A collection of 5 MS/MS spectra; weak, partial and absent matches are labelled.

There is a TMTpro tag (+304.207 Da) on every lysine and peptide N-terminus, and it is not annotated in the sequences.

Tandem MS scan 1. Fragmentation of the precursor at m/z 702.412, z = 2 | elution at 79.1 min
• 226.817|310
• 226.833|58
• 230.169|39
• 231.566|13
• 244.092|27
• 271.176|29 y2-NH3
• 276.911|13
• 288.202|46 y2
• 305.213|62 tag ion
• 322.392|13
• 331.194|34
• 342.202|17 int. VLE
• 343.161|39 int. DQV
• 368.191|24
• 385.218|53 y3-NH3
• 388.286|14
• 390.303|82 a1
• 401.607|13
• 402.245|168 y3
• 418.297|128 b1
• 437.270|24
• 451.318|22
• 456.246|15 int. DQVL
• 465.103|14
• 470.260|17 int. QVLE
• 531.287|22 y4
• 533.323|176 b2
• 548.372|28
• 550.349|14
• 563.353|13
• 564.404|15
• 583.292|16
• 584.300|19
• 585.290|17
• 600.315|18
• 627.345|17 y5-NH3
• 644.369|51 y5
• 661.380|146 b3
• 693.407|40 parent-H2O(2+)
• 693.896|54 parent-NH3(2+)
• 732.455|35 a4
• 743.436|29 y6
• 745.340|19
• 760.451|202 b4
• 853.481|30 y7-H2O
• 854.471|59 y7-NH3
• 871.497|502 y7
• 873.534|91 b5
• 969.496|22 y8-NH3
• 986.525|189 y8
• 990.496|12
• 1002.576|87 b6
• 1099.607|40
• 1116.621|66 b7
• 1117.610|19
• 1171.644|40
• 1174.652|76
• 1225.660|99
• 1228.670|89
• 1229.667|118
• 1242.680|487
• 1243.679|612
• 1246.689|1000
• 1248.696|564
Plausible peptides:
1) IDQVLENIR, 99%
Modifications: only the fixed ones; Molecular formula: C55[13C]7H107N15[15N]2O19; Calculated monoisotopic mass: 1402.8105 Da; Backbone bonds with an ion: 7 of 8; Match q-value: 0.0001

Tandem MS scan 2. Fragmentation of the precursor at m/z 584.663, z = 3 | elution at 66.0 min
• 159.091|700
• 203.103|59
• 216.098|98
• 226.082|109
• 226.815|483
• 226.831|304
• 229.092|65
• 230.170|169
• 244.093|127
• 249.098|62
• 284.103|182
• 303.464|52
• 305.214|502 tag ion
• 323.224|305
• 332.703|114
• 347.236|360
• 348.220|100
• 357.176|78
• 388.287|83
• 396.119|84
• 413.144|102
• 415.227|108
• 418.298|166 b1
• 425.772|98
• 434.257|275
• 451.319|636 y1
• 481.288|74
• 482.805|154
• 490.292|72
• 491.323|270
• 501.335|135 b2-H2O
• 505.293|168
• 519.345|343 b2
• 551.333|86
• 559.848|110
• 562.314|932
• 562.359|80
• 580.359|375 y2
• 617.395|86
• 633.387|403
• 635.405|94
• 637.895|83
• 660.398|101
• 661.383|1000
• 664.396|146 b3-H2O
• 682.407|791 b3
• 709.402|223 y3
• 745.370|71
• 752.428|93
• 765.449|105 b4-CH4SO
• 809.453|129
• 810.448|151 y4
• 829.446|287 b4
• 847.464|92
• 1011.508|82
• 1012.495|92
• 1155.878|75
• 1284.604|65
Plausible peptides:
1) LTYM[+15.9949]LTEEK, 65%
2) LTYM[+15.9949]ITEEK, 35%
Mass alone cannot separate the I and L versions.

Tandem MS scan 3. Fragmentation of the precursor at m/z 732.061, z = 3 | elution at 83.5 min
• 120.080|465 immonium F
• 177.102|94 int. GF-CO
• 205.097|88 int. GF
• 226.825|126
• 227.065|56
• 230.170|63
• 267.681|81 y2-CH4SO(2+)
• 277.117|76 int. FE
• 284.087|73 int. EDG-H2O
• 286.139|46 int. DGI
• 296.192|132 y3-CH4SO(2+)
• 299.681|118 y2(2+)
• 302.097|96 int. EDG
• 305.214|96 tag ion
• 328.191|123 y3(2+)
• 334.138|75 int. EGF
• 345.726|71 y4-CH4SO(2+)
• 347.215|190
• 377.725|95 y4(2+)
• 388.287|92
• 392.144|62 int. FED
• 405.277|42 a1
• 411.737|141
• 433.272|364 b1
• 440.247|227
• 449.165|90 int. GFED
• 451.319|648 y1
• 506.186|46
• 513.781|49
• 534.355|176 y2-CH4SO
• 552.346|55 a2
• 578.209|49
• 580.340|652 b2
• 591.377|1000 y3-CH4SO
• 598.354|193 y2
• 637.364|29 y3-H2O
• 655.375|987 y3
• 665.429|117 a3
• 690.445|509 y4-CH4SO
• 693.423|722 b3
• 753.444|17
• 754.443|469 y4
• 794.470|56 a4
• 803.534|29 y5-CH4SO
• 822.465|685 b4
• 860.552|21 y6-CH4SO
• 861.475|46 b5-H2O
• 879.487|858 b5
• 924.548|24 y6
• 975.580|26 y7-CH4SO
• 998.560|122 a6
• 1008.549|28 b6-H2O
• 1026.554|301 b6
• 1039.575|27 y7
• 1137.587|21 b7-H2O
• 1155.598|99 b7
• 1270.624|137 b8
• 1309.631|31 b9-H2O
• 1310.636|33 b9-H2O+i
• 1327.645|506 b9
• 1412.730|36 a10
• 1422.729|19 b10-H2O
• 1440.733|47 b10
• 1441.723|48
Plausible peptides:
1) QFIEGFEDGIVGM[+15.9949]K, 99%
Modifications: oxidation on M13; Molecular formula: C87[13C]14H158N18[15N]4O29S; Calculated monoisotopic mass: 2193.1637 Da; Backbone bonds with an ion: 13 of 13; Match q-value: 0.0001

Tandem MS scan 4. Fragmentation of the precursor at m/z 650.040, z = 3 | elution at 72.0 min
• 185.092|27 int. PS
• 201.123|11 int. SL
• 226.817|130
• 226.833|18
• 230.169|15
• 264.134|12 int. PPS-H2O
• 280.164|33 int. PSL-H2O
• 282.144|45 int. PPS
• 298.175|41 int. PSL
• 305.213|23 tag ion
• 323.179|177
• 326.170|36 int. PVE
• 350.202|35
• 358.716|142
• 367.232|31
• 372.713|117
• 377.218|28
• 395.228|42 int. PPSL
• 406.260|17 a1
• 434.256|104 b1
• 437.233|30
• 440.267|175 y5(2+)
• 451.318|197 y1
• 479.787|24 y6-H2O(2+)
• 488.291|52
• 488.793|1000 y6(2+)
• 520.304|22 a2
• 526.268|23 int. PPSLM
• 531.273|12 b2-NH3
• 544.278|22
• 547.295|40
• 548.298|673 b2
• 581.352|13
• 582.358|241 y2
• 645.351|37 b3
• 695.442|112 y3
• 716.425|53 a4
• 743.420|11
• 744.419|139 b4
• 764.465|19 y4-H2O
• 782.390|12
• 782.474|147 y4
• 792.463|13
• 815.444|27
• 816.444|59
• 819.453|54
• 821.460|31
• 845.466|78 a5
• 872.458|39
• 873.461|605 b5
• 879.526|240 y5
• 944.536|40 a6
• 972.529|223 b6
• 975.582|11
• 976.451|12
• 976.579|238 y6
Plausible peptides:
1) ENPVEVPPSLMK, 99%
Modifications: only the fixed ones; Molecular formula: C75[13C]14H148N16[15N]4O25S; Calculated monoisotopic mass: 1947.0996 Da; Backbone bonds with an ion: 11 of 11; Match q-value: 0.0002

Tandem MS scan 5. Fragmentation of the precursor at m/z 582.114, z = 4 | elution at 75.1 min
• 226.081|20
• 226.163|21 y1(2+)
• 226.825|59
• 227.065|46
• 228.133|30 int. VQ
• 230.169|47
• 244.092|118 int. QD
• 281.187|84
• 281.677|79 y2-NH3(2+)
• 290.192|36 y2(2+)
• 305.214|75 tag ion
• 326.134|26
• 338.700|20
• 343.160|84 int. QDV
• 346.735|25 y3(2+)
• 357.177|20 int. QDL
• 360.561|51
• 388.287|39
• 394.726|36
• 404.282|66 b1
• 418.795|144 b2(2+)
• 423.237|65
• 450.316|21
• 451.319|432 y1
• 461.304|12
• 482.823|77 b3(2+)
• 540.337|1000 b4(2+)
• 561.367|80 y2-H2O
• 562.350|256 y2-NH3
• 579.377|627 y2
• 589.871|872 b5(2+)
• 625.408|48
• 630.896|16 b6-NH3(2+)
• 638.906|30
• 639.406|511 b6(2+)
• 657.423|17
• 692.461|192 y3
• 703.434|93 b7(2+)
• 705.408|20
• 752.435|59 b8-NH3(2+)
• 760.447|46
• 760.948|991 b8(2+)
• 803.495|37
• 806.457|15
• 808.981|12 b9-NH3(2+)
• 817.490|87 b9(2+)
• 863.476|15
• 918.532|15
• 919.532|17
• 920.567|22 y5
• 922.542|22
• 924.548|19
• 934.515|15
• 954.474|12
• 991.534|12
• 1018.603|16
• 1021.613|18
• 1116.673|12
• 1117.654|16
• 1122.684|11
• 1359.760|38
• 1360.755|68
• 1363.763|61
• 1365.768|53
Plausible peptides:
1) VKQDVVQDLIQK, 99%
Modifications: only the fixed ones; Molecular formula: C86[13C]21H184N20[15N]6O29; Calculated monoisotopic mass: 2324.4249 Da; Backbone bonds with an ion: 11 of 11; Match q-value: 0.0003

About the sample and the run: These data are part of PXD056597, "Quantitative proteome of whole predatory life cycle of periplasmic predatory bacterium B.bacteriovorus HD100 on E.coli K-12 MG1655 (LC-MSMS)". Organism(s): Bdellovibrio bacteriovorus HD100. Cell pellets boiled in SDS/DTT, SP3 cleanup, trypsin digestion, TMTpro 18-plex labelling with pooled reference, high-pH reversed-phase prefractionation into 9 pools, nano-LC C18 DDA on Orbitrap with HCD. The peptides result from digestion with trypsin. Spectra from Orbitrap Fusion Lumos.